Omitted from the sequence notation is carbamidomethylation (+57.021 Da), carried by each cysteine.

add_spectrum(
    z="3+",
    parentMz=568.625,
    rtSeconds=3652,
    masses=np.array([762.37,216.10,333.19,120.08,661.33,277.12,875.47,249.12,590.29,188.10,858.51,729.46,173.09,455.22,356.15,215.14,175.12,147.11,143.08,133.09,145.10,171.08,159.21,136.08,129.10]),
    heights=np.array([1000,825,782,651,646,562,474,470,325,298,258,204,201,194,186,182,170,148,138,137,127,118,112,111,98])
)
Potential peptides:
1. NTASVNLELTAEQWK: secure, 99%
Formula: C74H118N20O26
Calculated mass: 1702.8526 Da
Matched intensity: 65%
Bonds covered: 7 of 14
Protein: Kinesin heavy chain isoform 5A (KIF5A, Q12840)
Position in protein: 329-343
Order taken from the database: N1-T2, A3-E8, E12-Q13
Assignments: 147.11 y1 +K, 333.19 y2 +W, 590.29 y4 +EQ, 661.33 y5 +A, 762.37 y6 +T, 875.47 y7 +L, 216.10 b2 +NT, 129.10 y1-H2O, 356.15 b4-H2O, 455.22 b5-H2O, 188.10 a2, 145.10 int. TA-CO, 173.09 int. TA, 215.14 int. LT

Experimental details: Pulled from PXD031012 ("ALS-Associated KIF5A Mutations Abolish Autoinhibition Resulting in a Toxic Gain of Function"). Sample from Homo sapiens. Sample conditions: strain: SK-N-AS; material: cell lysate; genotype: V5-KIF5A wild type; treatment: anti-V5 immunoprecipitation; time: 24 h after transfection; extract: V5 immunoprecipitate eluate; method: nanoLC C18, positive mode, DDA, Q Exactive. Proteins were digested with trypsin.